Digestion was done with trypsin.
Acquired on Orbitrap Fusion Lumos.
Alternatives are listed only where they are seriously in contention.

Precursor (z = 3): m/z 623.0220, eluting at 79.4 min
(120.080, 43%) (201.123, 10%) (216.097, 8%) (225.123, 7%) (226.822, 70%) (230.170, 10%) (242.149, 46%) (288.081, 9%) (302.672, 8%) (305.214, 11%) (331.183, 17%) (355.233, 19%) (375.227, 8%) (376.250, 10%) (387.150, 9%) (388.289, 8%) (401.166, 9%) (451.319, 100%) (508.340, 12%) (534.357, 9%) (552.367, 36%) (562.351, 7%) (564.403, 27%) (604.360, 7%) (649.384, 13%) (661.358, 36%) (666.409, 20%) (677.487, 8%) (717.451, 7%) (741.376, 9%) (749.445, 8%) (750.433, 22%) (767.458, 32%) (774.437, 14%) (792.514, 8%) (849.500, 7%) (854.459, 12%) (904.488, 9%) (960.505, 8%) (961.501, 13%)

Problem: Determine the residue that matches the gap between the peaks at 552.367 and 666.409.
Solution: The difference is 114.042, which corresponds to asparagine (N), residue mass 114.043.

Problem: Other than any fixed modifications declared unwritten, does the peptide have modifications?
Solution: Yes. Modification entry: a TMTpro tag on K14.

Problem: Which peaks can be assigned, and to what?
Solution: 451.319 -> y1, 552.367 -> y2, 666.409 -> y3, 767.458 -> y4, 242.149 -> b2, 355.233 -> b3, 741.376 -> b7, 854.459 -> b8, 534.357 -> y2-H2O, 649.384 -> y3-NH3, 749.445 -> y4-H2O, 750.433 -> y4-NH3, 375.227 -> y4-H2O++, 849.500 -> y5-NH3, 225.123 -> b2-NH3, 201.123 -> internal VT, 216.097 -> internal TN, 288.081 -> internal GDD, 387.150 -> internal VGDD, 401.166 -> internal GDDL, 120.080 -> immonium F, 305.214 -> cleaved tag

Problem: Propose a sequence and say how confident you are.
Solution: IQLVGDDLFVTNTK[+304.2071] - confident

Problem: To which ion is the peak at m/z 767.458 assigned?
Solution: The ion y4 accounts for m/z 767.458: the last 4 residues (TNTK), charge 1+.

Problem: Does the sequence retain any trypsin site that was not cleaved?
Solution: No, none.

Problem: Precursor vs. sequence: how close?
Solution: m/z calculated: 623.0214. Resulting error: +1.0 ppm.

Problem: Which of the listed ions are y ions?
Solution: y1, y2, y3 and y4.